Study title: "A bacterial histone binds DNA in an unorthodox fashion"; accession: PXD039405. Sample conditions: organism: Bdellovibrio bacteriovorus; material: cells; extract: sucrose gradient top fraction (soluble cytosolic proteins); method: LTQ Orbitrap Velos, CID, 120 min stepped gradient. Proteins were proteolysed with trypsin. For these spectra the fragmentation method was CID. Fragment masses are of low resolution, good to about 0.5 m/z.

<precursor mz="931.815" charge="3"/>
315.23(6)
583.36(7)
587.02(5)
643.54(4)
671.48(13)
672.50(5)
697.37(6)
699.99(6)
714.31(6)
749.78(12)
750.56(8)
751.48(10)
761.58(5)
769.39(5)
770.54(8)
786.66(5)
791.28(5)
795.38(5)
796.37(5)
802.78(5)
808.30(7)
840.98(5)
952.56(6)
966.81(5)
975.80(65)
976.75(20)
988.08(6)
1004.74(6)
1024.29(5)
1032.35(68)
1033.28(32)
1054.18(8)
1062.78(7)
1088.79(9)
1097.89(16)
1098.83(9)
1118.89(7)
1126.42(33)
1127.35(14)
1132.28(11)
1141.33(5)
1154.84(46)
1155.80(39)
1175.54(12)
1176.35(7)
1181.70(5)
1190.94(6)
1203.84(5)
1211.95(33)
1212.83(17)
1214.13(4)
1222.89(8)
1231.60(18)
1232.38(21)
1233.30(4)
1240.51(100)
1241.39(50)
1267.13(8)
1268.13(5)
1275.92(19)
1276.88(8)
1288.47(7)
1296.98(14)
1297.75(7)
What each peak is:
  643.54 y12++
  671.48 y7
  672.50 y7 iso1
  699.99 y13++
  714.31 b8-NH3
  749.78 y14++
  751.48 y21+++
  769.39 y8-NH3
  975.80 y18++
  1004.74 b19++
  1032.35 y19++
  1088.79 y20-H2O++
  1097.89 y20++
  1126.42 y21++
  1132.28 b22-H2O++
  1141.33 b22++
  1154.84 y22++
  1211.95 y23++
  1240.51 y24++ or b24++
  1275.92 b25++
  1296.98 y25++
ID: NSLGNGGMLSVHEVLIRDDDSAVVAPK
ID confidence: 0.99
Elemental formula: C118H197N35O41S; Explained intensity: 53%; Species: Bdellovibrio bacteriovorus